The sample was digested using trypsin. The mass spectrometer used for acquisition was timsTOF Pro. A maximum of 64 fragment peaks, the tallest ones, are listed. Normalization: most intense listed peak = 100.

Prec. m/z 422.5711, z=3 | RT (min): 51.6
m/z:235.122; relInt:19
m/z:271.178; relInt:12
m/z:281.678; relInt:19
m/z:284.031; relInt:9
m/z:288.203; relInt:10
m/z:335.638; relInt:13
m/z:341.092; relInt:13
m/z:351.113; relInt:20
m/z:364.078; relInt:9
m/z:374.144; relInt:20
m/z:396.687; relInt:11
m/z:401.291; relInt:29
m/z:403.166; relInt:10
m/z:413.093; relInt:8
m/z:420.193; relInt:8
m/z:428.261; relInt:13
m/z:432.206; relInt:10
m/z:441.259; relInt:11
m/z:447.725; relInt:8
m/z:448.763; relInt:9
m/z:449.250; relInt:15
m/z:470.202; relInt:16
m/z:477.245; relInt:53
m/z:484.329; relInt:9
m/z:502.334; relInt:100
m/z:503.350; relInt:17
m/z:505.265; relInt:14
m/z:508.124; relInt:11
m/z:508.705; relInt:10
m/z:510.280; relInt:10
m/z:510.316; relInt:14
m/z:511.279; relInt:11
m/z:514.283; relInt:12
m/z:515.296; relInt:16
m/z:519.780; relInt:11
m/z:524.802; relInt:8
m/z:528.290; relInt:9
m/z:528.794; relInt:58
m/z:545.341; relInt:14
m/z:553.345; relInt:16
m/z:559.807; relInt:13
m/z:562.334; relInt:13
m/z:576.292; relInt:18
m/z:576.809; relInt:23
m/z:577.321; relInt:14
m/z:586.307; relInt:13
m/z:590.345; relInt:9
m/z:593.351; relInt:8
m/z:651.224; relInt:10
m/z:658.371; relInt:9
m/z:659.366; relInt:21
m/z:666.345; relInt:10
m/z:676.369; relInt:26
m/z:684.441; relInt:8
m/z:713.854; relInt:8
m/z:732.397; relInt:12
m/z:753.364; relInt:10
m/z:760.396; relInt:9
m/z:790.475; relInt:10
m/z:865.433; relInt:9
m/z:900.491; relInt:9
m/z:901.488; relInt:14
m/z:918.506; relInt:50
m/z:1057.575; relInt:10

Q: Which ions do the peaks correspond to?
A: y_2-NH3 = 271.178, y_2 = 288.203, y_3 = 401.291, a_4 = 449.250, b_4 = 477.245, y_4-H2O = 484.329, y_4 = 502.334, y_8-NH3++ = 519.780, y_8++ = 528.290, y_9++ = 576.809, y_5-H2O = 658.371, y_5-NH3 = 659.366, y_5 = 676.369, b_7 = 865.433, y_7-H2O = 900.491, y_7-NH3 = 901.488, y_7 = 918.506

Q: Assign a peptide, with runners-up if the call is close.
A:
1. LPHELC(+71.04)TLIR | high, 99%

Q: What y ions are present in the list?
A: y2, y3, y4, y5, y7, y8 and y9.

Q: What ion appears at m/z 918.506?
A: You are looking at y_7 at m/z 918.506, which corresponds to the last 7 residues (ELCTLIR), charge 1+.

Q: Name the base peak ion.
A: m/z 502.334 is assigned as y_4, that is, the last 4 residues (TLIR), charge 1+.